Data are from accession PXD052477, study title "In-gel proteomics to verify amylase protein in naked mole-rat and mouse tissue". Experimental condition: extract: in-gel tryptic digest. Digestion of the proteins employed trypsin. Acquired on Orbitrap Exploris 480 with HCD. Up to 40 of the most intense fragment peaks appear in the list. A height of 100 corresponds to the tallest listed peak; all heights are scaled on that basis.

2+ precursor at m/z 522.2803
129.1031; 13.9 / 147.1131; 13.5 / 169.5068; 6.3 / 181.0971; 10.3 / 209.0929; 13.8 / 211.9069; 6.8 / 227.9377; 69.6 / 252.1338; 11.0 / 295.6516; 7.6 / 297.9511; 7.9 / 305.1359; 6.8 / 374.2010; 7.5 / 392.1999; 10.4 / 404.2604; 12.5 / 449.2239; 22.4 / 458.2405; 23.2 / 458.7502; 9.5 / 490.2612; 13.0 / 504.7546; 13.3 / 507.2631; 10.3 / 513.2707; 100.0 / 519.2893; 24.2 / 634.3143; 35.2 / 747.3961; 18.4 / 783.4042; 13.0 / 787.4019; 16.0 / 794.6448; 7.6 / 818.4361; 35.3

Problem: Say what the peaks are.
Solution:
129.1031 y1-H2O
147.1131 y1
209.0929 b2-NH3
374.2010 y6++
404.2604 y3
449.2239 b8++
458.2405 y8++
507.2631 b5-H2O
513.2707 precursor-H2O++
519.2893 y4
634.3143 y5
747.3961 y6
818.4361 y7

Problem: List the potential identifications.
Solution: QPALDDRTK
Confidence: very strong, 99%